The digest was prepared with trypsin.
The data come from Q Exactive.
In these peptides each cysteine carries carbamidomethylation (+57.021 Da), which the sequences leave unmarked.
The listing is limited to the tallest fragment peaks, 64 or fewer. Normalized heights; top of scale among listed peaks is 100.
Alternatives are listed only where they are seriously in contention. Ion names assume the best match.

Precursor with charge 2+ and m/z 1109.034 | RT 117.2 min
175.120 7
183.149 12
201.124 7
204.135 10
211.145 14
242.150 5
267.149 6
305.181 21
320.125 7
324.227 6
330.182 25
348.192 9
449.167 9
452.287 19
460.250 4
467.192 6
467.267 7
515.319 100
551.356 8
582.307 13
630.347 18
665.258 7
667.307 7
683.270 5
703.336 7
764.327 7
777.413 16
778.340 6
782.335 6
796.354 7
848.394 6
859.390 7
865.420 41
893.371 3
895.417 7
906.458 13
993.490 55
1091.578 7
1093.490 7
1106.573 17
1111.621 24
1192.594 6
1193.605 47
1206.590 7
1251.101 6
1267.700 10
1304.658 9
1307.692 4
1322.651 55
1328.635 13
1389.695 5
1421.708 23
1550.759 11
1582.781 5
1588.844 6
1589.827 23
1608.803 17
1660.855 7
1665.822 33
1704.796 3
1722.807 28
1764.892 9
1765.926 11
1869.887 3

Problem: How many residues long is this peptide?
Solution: 20 amino acid residues.

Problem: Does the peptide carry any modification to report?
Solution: The answer is no.

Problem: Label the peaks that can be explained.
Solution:
ion	m/z
y5+	515.32
y9+	993.49
y12+	1322.65
y11+	1193.61
y16+	1722.81
b3-H2O+	330.18
y13+	1421.71
y3+	305.18
y6+	630.35
y10+	1106.57
y7+	777.41
internal PL	211.15
y8+	906.46
internal PL-CO	183.15
y14+	1550.76
y2+	204.14
b3+	348.19
internal FGDE	449.17
b6+	667.31
b10-H2O+	1093.49
b8+	895.42
b7+	796.35
b2+	201.12
internal FGD	320.13
b7-H2O+	778.34
internal FFGD	467.19
y17+	1869.89
y16-H2O+	1704.80

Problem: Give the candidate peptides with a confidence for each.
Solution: ISFFGDEVESISEFDPLTGK (confidence 0.99)

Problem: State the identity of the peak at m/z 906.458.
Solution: The annotation at m/z 906.458 is y8+, which stands for the last 8 residues (EFDPLTGK), charge 1+.